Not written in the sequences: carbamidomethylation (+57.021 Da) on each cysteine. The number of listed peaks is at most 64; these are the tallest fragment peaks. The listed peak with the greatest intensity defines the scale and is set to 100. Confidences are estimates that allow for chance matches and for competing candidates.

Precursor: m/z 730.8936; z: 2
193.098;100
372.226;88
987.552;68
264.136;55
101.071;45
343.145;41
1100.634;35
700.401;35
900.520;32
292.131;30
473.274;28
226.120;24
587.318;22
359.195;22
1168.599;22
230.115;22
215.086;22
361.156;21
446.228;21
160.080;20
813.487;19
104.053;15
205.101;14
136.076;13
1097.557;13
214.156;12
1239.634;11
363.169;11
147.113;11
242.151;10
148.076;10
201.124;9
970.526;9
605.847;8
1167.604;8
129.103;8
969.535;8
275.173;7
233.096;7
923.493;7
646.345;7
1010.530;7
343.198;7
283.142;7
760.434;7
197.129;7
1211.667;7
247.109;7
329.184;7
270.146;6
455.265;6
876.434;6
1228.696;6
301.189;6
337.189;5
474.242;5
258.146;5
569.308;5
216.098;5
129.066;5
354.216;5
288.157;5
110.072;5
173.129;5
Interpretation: MTQLSSILNTPQK [0.99]
Modified residues: none
Theoretical neutral mass: 1459.7705 Da
Precursor error: +1.5 ppm
Intensity explained: 65%
Bonds covered: 11 of 12
From protein: Acrosin (CFI, A0A6J2DFX3)
Location: 58-70
Ions assigned: 101.071 = Q immonium; 104.053 = M immonium; 129.103 = y1-H2O; 147.113 = y1; 173.129 = int(LS-CO); 201.124 = int(LS); 205.101 = a2; 214.156 = int(QL-CO); 215.086 = b2-H2O; 216.098 = int(NT); 226.120 = int(PQ); 230.115 = int(TQ); 233.096 = b2; 242.151 = int(QL); 258.146 = y2-NH3; 270.146 = int(LSS-H2O); 275.173 = y2; 288.157 = int(LSS); 329.184 = int(QLS); 343.145 = b3-H2O; 343.198 = int(TQL); 354.216 = y3-H2O; 361.156 = b3; 372.226 = y3; 455.265 = y4-H2O; 473.274 = y4; 474.242 = b4; 569.308 = y5-H2O; 587.318 = y5; 605.847 = y11-H2O²⁺; 700.401 = y6; 813.487 = y7; 900.520 = y8; 969.535 = y9-H2O; 970.526 = y9-NH3; 987.552 = y9; 1100.634 = y10; 1168.599 = b11-H2O; 1211.667 = y11-NH3; 1228.696 = y11

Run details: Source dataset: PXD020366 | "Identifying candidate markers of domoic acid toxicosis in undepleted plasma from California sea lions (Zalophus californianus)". The sample comes from Zalophus californianus. Sample conditions: material: plasma, undepleted. Enzymatic digestion was performed using trypsin. Run on Orbitrap Fusion Lumos.